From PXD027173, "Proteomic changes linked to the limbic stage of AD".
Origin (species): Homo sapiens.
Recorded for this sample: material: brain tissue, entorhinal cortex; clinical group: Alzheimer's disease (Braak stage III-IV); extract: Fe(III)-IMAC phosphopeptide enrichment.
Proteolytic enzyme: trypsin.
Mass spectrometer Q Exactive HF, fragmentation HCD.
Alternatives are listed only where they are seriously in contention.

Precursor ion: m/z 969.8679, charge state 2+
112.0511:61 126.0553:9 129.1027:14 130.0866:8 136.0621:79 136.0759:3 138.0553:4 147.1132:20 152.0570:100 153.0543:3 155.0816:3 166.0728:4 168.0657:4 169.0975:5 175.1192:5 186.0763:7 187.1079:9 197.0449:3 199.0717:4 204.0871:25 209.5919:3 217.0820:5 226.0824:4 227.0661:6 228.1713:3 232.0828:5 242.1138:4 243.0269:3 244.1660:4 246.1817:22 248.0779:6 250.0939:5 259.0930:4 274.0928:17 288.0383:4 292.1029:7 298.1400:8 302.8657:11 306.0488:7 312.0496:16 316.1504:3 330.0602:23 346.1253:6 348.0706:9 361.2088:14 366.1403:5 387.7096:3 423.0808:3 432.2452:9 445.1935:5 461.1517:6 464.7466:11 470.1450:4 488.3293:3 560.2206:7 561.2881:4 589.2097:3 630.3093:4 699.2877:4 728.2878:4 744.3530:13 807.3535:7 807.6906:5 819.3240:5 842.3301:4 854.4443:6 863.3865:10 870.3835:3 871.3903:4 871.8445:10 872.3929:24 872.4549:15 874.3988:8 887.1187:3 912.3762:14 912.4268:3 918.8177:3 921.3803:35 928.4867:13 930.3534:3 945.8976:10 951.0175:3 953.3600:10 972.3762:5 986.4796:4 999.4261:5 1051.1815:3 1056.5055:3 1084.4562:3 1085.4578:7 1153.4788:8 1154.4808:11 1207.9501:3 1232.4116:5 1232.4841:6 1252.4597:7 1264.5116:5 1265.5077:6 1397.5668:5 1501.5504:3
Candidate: VSEEDQS(+79.97)LENS(+79.97)EADVK
Confidence in the match: 0.99
Modifications: phosphorylation on S7 and phosphorylation on S11
Formula: C71H117N19O40P2
Calculated mass: 1937.7180 Da
Explained intensity: 21%
Bond coverage: 12 of 15
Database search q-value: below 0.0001
Source protein: ATP-binding cassette sub-family A member 2 (ABCA2, Q9BZC7)
Protein positions: 1321-1336
Precursor neutral mass: 1937.721 Da
Residues whose order the peaks leave open: V1-S2, Q6-S7, L8-E9
Fragment assignments:
mz,ion
129.1027,y1-H2O
130.0866,y1-NH3
147.1132,y1
169.0975,b2-H2O
187.1079,b2
228.1713,y2-H2O
246.1817,y2
298.1400,b3-H2O
316.1504,b3
361.2088,y3
432.2452,y4
445.1935,b4
560.2206,b5
561.2881,y5
630.3093,y6-H3PO4
728.2878,y6
744.3530,y7-H3PO4
842.3301,y7
870.3835,b8-H3PO4
953.3600,y8-H2O
986.4796,y9-H3PO4
999.4261,b9-H3PO4
1084.4562,y9
1153.4788,y10-H3PO4
1154.4808,y10-H3PO4 isotope